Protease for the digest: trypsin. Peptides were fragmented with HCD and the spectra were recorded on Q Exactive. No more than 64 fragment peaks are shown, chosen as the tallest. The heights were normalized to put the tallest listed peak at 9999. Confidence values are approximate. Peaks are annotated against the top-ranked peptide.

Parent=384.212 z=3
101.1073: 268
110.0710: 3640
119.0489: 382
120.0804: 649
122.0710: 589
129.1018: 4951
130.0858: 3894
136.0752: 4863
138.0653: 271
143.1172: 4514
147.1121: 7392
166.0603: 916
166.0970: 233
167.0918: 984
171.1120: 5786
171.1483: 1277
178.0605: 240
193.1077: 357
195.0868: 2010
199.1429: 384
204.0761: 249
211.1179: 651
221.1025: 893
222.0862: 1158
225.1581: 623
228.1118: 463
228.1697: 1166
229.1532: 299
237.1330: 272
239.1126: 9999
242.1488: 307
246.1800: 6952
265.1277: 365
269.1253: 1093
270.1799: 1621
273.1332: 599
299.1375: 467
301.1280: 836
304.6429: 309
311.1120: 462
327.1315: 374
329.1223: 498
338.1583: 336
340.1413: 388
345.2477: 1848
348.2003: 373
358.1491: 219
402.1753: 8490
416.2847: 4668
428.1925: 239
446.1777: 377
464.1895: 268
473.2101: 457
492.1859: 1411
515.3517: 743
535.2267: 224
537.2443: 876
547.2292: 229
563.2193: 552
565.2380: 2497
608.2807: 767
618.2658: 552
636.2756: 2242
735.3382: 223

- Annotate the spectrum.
  147.11 [y1 +K]; 246.18 [y2 +V]; 345.25 [y3 +V]; 416.28 [y4 +A]; 515.35 [y5 +V]; 239.11 [b2 +TH]; 402.18 [b3 +Y]; 565.24 [b4 +Y]; 636.28 [b5 +A]; 735.34 [b6 +V]; 129.10 [y1-H2O]; 130.09 [y1-NH3]; 228.17 [y2-H2O]; 229.15 [y2-NH3]; 221.10 [b2-H2O]; 547.23 [b4-H2O]; 618.27 [b5-H2O]; 211.12 [a2]; 537.24 [a4]; 608.28 [a5]; 143.12 [int(AV-CO)]; 171.11 [int(AV)]; 171.15 [int(VV-CO)]; 199.14 [int(VV)]; 242.15 [int(AVA)]; 270.18 [int(VAV)]; 273.13 [int(HY-CO)]; 299.14 [int(YY-CO)]; 301.13 [int(HY)]; 327.13 [int(YY)]; 464.19 [int(HYY)]; 535.23 [int(HYYA)]; 101.11 [K immonium]; 110.07 [H immonium]; 136.08 [Y immonium]

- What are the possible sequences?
  THYYAVAVVK (confidence 99%)

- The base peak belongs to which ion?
  The peak at m/z 239.1126 belongs to b2, i.e. the first 2 residues (TH), charge 1+.